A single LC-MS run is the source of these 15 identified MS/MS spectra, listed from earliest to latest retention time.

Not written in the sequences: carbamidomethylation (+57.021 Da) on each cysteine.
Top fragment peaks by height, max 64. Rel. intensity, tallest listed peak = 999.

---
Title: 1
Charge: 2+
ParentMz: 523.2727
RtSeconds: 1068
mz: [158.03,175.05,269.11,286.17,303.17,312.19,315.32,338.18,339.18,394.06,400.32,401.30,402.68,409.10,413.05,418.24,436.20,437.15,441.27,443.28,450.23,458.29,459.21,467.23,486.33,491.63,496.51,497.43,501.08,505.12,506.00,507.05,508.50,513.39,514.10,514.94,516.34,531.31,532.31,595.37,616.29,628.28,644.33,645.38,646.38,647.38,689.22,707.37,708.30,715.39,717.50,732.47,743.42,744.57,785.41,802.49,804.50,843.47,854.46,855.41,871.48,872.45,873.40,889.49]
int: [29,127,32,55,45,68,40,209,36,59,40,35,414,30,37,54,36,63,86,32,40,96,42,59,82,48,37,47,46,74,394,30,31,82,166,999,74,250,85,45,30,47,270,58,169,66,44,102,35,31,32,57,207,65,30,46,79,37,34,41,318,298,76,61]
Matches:
- GVSRDEVQR	almost certain
Peak annotations: {"y1": 175.05, "y2-NH3": 286.17, "y2": 303.17, "b4": 400.32, "y4-H2O": 513.39, "precursor-H2O++": 514.10, "y4": 531.31, "y4 iso1": 532.31, "a6": 616.29, "y5-H2O": 628.28, "b6": 644.33, "b6 iso1": 645.38, "y5": 646.38, "y5 iso1": 647.38, "a7": 715.39, "b7": 743.42, "b7 iso1": 744.57, "y6-NH3": 785.41, "y6": 802.49, "a8": 843.47, "b8-NH3": 854.46, "b8": 871.48, "y7": 889.49}

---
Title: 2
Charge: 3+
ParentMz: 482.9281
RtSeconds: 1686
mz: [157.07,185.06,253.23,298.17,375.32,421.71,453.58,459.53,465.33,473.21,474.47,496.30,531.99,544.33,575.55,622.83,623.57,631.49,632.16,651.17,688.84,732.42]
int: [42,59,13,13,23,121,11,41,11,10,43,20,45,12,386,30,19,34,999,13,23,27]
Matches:
- ALISASHRYETAK	almost certain
Peak annotations: {"a2": 157.07, "b2": 185.06, "b3": 298.17, "y6-H2O++": 375.32, "y11+++": 421.71, "y12+++": 459.53, "y8++": 496.30, "y9++": 531.99, "y10++": 575.55, "y11-H2O++": 622.83, "y11++": 632.16, "y12++": 688.84}

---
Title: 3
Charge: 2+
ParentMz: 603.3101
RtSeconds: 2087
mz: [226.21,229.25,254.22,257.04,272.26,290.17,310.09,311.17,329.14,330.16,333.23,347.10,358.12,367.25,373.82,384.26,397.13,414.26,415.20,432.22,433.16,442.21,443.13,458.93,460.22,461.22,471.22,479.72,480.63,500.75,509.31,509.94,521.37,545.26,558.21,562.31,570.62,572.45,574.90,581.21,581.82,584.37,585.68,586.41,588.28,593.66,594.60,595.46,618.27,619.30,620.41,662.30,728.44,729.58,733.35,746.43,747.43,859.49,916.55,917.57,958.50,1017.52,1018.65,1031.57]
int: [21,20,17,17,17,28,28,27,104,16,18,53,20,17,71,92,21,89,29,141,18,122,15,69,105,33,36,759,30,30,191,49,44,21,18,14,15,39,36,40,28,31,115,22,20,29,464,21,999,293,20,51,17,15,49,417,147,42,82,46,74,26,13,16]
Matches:
- GMTGIKPGMTGR	almost certain
Peak annotations: {"b3": 290.17, "b4-H2O": 329.14, "y3": 333.23, "b4": 347.10, "y7++": 373.82, "a5": 432.22, "b5-H2O": 442.21, "b5-H2O iso1": 443.13, "y9++": 458.93, "b5": 460.22, "b5 iso1": 461.22, "y10++": 509.31, "y5": 521.37, "y11++": 574.90, "b6": 588.28, "precursor-H2O++": 594.60, "y6": 618.27, "y6 iso1": 619.30, "y7-H2O": 728.44, "y7": 746.43, "y7 iso1": 747.43, "y8": 859.49, "y9": 916.55, "y9 iso1": 917.57, "y10": 1017.52, "y10 iso1": 1018.65}

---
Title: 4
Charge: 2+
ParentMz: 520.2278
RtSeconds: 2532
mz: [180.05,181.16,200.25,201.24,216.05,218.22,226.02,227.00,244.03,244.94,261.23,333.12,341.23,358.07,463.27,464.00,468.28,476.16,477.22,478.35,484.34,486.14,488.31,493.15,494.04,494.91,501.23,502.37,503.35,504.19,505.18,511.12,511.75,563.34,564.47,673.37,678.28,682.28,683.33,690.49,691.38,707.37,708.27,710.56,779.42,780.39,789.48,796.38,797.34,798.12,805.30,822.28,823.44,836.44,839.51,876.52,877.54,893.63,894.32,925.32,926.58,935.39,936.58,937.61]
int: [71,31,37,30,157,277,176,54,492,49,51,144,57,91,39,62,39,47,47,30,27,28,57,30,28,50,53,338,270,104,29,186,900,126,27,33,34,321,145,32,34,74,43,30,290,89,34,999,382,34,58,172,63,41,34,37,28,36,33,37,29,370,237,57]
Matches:
- NENYWDAK	almost certain
Peak annotations: {"a2": 216.05, "y2": 218.22, "b2-H2O": 226.02, "b2": 244.03, "y3": 333.12, "b3-NH3": 341.23, "b3": 358.07, "a4": 493.15, "y4-H2O": 501.23, "precursor-H2O++": 511.12, "y5": 682.28, "y5 iso1": 683.33, "b5": 707.37, "b5 iso1": 708.27, "y6": 796.38, "y6 iso1": 797.34, "b6-NH3": 805.30, "b6": 822.28, "b6 iso1": 823.44, "y7": 925.32}

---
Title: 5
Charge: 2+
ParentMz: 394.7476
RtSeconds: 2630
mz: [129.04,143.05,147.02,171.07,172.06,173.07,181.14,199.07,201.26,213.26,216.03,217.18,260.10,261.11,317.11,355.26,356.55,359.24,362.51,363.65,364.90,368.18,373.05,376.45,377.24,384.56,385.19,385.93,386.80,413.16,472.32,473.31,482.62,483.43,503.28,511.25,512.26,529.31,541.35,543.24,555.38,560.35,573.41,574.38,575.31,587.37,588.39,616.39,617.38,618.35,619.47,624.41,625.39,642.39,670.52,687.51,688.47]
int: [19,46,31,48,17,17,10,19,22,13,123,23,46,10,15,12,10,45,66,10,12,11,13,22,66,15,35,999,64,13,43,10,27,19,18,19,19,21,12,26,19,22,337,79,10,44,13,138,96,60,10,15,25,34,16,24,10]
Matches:
- TNTLVLK	almost certain
Peak annotations: {"y1": 147.02, "b2": 216.03, "y2": 260.10, "y3": 359.24, "precursor-H2O++": 385.93, "y4": 472.32, "y4 iso1": 473.31, "b5": 529.31, "y5": 573.41, "y5 iso1": 574.38, "b6-NH3": 625.39, "b6": 642.39, "y6": 687.51, "y6 iso1": 688.47}

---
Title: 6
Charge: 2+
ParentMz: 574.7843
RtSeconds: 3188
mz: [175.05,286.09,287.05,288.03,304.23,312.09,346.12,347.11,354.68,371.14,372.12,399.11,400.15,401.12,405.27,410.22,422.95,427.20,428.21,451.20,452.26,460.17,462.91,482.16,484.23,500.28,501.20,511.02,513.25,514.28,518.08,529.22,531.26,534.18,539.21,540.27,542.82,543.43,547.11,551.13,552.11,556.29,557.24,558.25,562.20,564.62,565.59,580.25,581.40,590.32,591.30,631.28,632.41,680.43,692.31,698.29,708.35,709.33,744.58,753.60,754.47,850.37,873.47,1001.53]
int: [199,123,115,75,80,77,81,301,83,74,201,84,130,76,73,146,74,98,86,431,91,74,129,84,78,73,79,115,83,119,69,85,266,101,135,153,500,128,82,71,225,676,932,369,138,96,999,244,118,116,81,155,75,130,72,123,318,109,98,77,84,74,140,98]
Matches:
- [Gln->pyro-Glu]-QLSEKEFER	almost certain
Peak annotations: {"y1": 175.05, "y2-H2O": 286.09, "y2": 304.23, "b3": 312.09, "y5++": 354.68, "y3": 451.20, "y3 iso1": 452.26, "y7++": 462.91, "b5-H2O": 551.13, "y4-H2O": 562.20, "precursor-H2O++": 565.59, "y4": 580.25, "y4 iso1": 581.40, "b6": 698.29, "y5": 708.35, "y5 iso1": 709.33}

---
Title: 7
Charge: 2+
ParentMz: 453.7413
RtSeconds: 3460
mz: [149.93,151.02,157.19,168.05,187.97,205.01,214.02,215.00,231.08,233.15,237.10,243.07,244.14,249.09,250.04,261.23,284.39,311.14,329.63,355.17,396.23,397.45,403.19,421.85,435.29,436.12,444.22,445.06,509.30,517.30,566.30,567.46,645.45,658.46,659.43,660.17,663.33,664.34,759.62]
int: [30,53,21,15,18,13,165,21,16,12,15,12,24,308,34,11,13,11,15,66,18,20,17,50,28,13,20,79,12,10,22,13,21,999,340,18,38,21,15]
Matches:
- TM[Oxidation]PLGFPK	highly likely
Peak annotations: {"y2": 244.14, "b2": 249.09, "b6-H2O": 645.45, "y6": 658.46, "y6 iso1": 659.43, "b6": 663.33, "b6 iso1": 664.34}

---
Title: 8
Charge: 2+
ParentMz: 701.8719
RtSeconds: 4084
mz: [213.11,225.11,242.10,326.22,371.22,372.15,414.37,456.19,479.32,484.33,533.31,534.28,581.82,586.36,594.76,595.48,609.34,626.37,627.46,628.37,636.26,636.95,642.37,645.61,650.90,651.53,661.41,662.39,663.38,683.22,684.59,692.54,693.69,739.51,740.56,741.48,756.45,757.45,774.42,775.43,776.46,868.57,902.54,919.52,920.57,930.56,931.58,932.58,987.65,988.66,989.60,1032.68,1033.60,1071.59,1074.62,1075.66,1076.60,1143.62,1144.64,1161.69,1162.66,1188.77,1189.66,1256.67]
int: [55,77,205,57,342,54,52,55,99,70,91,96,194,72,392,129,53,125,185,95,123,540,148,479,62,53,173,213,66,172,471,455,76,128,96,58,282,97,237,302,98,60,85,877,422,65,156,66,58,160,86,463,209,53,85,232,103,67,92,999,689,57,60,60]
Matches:
- IQEIYNYFGKK	almost certain
Peak annotations: {"b2-NH3": 225.11, "b2": 242.10, "b3": 371.22, "b3 iso1": 372.15, "a4": 456.19, "y4": 479.32, "b4": 484.33, "y5": 642.37, "y10++": 645.61, "precursor-H2O++": 692.54, "y6-NH3": 739.51, "y6": 756.45, "y6 iso1": 757.45, "y7-NH3": 902.54, "y7": 919.52, "y7 iso1": 920.57, "y8": 1032.68, "y8 iso1": 1033.60, "b8": 1071.59, "y9-H2O": 1143.62, "y9-NH3": 1144.64, "y9": 1161.69, "y9 iso1": 1162.66, "b10": 1256.67}

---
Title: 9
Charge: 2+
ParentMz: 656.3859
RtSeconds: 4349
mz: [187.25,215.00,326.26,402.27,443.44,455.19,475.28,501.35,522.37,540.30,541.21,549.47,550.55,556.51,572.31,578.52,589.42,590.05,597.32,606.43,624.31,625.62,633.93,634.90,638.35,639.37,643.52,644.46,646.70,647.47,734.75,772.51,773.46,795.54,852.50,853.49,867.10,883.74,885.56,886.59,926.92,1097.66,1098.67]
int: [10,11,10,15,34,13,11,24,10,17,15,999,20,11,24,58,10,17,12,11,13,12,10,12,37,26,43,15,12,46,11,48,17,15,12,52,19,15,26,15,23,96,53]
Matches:
- TLPDIEAAVVKR	almost certain
Peak annotations: {"y8++": 443.44, "y4": 501.35, "y10++": 549.47, "y5": 572.31, "y6": 643.52, "y6 iso1": 644.46, "precursor-H2O++": 647.47, "y7": 772.51, "y7 iso1": 773.46, "y8": 885.56, "y8 iso1": 886.59, "y10": 1097.66, "y10 iso1": 1098.67}

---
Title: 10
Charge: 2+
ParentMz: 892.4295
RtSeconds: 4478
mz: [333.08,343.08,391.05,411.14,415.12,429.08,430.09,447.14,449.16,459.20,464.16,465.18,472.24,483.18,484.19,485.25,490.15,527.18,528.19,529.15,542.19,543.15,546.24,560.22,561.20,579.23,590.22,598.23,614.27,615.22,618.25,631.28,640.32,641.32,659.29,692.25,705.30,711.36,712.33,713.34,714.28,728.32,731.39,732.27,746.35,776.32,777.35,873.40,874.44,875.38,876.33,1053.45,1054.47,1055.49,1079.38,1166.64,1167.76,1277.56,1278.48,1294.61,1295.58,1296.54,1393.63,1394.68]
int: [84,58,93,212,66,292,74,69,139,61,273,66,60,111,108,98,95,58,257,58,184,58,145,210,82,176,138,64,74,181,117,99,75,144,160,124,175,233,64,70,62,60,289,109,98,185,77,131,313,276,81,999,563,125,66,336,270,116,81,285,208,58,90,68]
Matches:
- FGGEVQIYNADNDLTK	highly likely
Peak annotations: {"b4": 391.05, "y4-NH3": 459.20, "b5-H2O": 472.24, "b5": 490.15, "y9++": 527.18, "y5": 590.22, "b6": 618.25, "y6": 705.30, "b7-H2O": 713.34, "b7": 731.39, "b7 iso1": 732.27, "y7": 776.32, "y7 iso1": 777.35, "y8-NH3": 873.40, "y9": 1053.45, "y9 iso1": 1054.47, "b10": 1079.38, "y10": 1166.64, "y10 iso1": 1167.76, "y11-NH3": 1277.56, "y11-NH3 iso1": 1278.48, "y11": 1294.61, "y11 iso1": 1295.58, "y12": 1393.63, "y12 iso1": 1394.68}

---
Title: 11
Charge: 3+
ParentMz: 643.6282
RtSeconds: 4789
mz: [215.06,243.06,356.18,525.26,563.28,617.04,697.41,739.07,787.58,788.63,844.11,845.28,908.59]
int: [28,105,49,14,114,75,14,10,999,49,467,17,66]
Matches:
- IEIPEDYRDMAEEYR	highly likely
Peak annotations: {"a2": 215.06, "b2": 243.06, "b3": 356.18, "y13+++": 563.28, "y9++": 617.04, "b6": 697.41, "y12++": 787.58, "y13++": 844.11, "y14++": 908.59}

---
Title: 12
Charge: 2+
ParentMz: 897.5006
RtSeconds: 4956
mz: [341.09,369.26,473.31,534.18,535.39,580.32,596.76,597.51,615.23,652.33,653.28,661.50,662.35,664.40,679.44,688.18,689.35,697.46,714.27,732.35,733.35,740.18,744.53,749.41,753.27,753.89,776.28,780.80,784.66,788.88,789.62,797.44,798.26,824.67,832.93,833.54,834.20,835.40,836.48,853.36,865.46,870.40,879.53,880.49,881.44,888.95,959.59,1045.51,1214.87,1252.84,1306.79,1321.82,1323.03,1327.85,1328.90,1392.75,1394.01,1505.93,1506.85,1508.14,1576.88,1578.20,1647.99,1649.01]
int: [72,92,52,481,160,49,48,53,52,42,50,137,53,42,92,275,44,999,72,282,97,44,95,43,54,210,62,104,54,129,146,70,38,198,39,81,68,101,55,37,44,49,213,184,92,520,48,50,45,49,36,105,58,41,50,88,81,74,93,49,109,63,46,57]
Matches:
- EAHELVRPIFEAIAAK	almost certain
Peak annotations: {"y5": 473.31, "b5": 580.32, "b6-H2O or b11++": 661.50, "y12++": 664.40, "b6": 679.44, "y7-NH3": 732.35, "y7-NH3 iso1": 733.35, "y7": 749.41, "y14++": 797.44, "y15++": 832.93, "b7": 835.40, "b7 iso1": 836.48, "precursor-H2O++": 888.95, "y9": 959.59, "b9": 1045.51, "y11": 1214.87, "b11": 1321.82, "y12": 1327.85, "b12": 1392.75, "b13": 1505.93, "b14": 1576.88}

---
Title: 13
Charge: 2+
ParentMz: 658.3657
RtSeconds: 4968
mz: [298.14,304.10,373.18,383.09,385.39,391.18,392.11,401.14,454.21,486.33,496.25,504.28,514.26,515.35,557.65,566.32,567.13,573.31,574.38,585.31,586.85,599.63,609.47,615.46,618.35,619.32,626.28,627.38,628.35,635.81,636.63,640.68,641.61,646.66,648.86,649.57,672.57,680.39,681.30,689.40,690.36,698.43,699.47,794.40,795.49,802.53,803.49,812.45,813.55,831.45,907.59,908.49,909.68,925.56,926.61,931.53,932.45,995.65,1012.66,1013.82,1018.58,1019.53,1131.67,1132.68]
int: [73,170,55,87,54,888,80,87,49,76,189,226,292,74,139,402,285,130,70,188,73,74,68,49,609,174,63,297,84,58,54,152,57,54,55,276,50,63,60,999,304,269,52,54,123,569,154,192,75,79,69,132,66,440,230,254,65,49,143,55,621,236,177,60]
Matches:
- IAISELANISER	almost certain
Peak annotations: {"b3": 298.14, "y2": 304.10, "y3-H2O": 373.18, "b4": 385.39, "y3": 391.18, "y3 iso1": 392.11, "b5-H2O": 496.25, "y4": 504.28, "b5": 514.26, "b5 iso1": 515.35, "y10++": 566.32, "b6-H2O": 609.47, "y5": 618.35, "y5 iso1": 619.32, "b6": 627.38, "b6 iso1": 628.35, "precursor-H2O++": 649.57, "b7-H2O": 680.39, "y6": 689.40, "y6 iso1": 690.36, "b7": 698.43, "b7 iso1": 699.47, "b8-H2O": 794.40, "b8-NH3": 795.49, "y7": 802.53, "y7 iso1": 803.49, "b8": 812.45, "b8 iso1": 813.55, "b9-H2O": 907.59, "b9-NH3": 908.49, "b9-NH3 iso1": 909.68, "b9": 925.56, "b9 iso1": 926.61, "y8": 931.53, "y8 iso1": 932.45, "b10-NH3": 995.65, "b10": 1012.66, "b10 iso1": 1013.82, "y9": 1018.58, "y9 iso1": 1019.53, "y10": 1131.67, "y10 iso1": 1132.68}

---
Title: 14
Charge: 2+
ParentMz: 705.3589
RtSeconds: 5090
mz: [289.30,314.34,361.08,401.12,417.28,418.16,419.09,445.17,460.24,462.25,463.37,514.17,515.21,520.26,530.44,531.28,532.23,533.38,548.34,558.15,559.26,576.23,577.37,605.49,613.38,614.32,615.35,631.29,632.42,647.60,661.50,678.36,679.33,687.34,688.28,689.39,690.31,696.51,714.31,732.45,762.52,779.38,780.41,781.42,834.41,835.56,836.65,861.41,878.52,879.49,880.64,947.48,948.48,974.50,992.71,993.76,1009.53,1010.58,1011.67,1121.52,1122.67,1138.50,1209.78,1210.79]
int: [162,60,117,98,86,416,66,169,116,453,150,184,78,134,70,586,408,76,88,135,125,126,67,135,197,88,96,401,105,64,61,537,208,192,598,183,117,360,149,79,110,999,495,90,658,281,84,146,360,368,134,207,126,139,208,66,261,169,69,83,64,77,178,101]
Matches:
- VTAEMVTFLENR	almost certain
Peak annotations: {"y2": 289.30, "b4": 401.12, "y3": 418.16, "y3 iso1": 419.09, "b5-H2O or y4-NH3": 514.17, "y4": 531.28, "y10++": 605.49, "b6-H2O": 613.38, "b6-H2O iso1": 614.32, "b6": 631.29, "b6 iso1": 632.42, "y5": 678.36, "y5 iso1": 679.33, "precursor-H2O++": 696.51, "b7-H2O": 714.31, "b7": 732.45, "y6": 779.38, "y6 iso1": 780.41, "b8-H2O or y7-NH3": 861.41, "y7": 878.52, "b8": 879.49, "b8 iso1": 880.64, "b9-H2O": 974.50, "y8": 1009.53, "y8 iso1": 1010.58, "b10": 1121.52, "b10 iso1": 1122.67, "y9": 1138.50}

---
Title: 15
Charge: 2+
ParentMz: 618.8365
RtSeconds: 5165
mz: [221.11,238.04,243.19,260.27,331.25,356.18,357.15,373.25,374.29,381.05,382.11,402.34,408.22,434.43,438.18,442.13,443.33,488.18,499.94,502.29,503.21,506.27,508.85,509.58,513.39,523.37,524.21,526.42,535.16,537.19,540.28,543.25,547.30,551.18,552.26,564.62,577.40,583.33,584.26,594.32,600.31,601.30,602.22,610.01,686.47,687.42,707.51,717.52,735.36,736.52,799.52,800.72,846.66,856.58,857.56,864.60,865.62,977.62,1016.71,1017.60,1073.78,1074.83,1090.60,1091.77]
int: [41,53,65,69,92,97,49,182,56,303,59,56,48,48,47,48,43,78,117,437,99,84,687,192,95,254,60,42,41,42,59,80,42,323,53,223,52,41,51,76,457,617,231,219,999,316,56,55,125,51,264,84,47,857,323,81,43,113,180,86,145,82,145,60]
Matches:
- YGCGLAIELLK	almost certain
Peak annotations: {"b2": 221.11, "y2-NH3": 243.19, "y2": 260.27, "y3-NH3": 356.18, "y3": 373.25, "y3 iso1": 374.29, "b3": 381.05, "b3 iso1": 382.11, "b4": 438.18, "y9-H2O++": 499.94, "y4": 502.29, "y4 iso1": 503.21, "y9++": 508.85, "b5": 551.18, "b5 iso1": 552.26, "a6": 594.32, "precursor-H2O++": 610.01, "y6": 686.47, "y6 iso1": 687.42, "b7": 735.36, "b7 iso1": 736.52, "y7": 799.52, "y7 iso1": 800.72, "y8": 856.58, "y8 iso1": 857.56, "b9": 977.62, "y9": 1016.71, "y9 iso1": 1017.60, "y10": 1073.78, "y10 iso1": 1074.83, "b10": 1090.60, "b10 iso1": 1091.77}

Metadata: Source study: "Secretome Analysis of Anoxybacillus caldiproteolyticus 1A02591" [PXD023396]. The sample derives from Thermaerobacillus caldiproteolyticus. Secreted proteases of a thermophilic deep-sea hydrothermal vent bacterium were surveyed to understand its role in organic nitrogen degradation. The strain was grown in casein medium and the culture supernatant proteome was analysed in a single run. Digest: trypsin. The measurements used LTQ Orbitrap Elite as the mass spectrometer and CID for fragmentation. Fragment masses are of low resolution, good to about 0.5 m/z.